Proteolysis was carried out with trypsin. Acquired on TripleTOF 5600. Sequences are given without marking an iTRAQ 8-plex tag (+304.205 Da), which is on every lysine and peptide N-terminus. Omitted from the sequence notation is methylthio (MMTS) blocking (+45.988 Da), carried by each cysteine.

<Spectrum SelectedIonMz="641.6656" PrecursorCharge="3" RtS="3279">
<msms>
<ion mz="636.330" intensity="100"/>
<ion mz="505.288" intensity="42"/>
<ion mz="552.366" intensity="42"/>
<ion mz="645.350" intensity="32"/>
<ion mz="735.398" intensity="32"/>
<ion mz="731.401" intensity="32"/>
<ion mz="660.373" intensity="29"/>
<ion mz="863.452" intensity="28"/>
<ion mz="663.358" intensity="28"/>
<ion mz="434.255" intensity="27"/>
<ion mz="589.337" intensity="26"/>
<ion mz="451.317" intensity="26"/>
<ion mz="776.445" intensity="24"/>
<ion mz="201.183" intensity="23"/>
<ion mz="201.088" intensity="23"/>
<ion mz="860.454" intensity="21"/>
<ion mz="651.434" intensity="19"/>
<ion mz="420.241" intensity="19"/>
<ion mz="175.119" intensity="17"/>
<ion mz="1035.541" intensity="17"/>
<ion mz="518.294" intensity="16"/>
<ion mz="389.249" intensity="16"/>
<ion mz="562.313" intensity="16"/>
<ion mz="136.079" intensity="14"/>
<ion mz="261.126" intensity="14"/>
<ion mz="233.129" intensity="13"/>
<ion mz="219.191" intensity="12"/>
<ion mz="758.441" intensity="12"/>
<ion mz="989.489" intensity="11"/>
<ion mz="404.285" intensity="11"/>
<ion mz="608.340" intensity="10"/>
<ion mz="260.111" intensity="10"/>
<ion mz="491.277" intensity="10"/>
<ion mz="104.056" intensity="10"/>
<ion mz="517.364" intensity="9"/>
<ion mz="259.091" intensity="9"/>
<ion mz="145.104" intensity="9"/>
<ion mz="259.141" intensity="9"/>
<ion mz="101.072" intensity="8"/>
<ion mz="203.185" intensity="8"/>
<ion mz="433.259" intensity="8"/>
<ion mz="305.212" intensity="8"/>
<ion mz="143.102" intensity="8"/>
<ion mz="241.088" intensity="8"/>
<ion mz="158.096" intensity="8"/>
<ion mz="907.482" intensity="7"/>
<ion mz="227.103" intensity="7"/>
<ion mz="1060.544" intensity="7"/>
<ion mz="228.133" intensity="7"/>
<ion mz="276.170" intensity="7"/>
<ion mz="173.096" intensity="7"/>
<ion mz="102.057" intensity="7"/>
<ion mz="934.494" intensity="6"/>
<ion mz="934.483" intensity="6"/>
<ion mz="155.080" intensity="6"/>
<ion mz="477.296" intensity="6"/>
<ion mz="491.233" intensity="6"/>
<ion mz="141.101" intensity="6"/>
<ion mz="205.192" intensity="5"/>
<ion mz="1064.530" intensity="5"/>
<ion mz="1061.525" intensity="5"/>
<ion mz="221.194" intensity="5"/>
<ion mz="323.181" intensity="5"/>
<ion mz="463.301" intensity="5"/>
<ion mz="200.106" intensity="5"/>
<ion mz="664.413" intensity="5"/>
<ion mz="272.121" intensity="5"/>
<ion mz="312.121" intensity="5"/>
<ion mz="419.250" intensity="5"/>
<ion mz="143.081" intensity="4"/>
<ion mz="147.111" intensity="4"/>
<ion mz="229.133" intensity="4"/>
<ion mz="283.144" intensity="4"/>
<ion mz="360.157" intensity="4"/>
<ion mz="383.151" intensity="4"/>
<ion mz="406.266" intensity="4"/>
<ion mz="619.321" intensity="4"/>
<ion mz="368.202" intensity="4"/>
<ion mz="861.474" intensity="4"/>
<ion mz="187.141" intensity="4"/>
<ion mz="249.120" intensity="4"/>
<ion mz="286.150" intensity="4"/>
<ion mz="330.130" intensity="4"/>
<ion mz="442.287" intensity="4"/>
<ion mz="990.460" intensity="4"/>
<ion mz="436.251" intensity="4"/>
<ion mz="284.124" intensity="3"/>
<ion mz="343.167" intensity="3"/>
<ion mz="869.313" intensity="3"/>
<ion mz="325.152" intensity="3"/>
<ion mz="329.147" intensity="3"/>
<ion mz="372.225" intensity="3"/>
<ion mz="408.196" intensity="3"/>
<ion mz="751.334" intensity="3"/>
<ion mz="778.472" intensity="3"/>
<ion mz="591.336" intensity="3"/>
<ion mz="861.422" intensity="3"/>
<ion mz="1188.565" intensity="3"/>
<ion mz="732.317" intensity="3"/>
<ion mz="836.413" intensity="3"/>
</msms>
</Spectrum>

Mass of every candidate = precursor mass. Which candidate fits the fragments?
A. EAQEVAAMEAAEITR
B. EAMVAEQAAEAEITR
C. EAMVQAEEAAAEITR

Final answer: C, EAMVQAEEAAAEITR. Matching the b and y ions to the spectrum gives 9 for A, 11 for B and 17 for C.

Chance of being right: 0.99
Marked peaks: {"104.056": "imm. M", "143.081": "int. AA", "175.119": "y1", "201.088": "int. AE", "228.133": "int. VQ", "259.091": "int. EE", "259.141": "y2-NH3", "276.170": "y2", "305.212": "whole tag", "312.121": "int. AEE-H2O", "329.147": "int. QAE", "330.130": "int. AEE", "372.225": "y3-NH3", "389.249": "y3", "406.266": "a1", "434.255": "b1", "477.296": "a2", "505.288": "b2", "518.294": "y4", "589.337": "y5", "608.340": "a3", "636.330": "b3", "660.373": "y6", "731.401": "y7", "735.398": "b4", "860.454": "y8", "863.452": "b5", "934.494": "b6", "989.489": "y9", "1060.544": "y10", "1188.565": "y11"}